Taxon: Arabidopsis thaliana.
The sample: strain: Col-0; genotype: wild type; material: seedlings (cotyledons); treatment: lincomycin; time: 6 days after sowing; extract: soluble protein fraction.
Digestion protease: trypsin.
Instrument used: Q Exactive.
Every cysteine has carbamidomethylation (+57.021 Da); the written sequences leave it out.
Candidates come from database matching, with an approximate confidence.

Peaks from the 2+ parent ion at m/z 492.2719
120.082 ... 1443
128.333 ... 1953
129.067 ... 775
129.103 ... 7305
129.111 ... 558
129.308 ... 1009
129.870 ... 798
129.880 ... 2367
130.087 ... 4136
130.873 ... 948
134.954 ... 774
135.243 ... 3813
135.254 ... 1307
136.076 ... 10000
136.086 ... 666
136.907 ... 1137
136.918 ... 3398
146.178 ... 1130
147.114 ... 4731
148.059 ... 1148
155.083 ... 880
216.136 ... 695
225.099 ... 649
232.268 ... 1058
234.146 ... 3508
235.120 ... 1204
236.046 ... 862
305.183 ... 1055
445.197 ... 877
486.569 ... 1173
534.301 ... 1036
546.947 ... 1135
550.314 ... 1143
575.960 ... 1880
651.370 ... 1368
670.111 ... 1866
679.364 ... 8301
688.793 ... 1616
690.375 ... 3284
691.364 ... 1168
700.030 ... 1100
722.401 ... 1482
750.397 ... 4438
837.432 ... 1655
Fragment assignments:
* 147.11 = y1 +K
* 234.15 = y2 +S
* 305.18 = y3 +A
* 550.31 = b4
* 679.36 = b5 +E
* 750.40 = b6 +A
* 837.43 = b7 +S
* 129.10 = y1-H2O
* 130.09 = y1-NH3
* 216.14 = y2-H2O
* 129.11 = a1
* 722.40 = a6
* 120.08 = imm(F)
Call: RFVFEASK
Estimated confidence: good
Runners-up: none found
Elemental formula: C46H70N12O12 | Calculated mass: 982.5236 Da | Precursor error: +5.7 ppm | Backbone bonds with an ion: 4 of 7 | Measured neutral mass: 982.529 Da | Residues the ladder does not order: R1-F4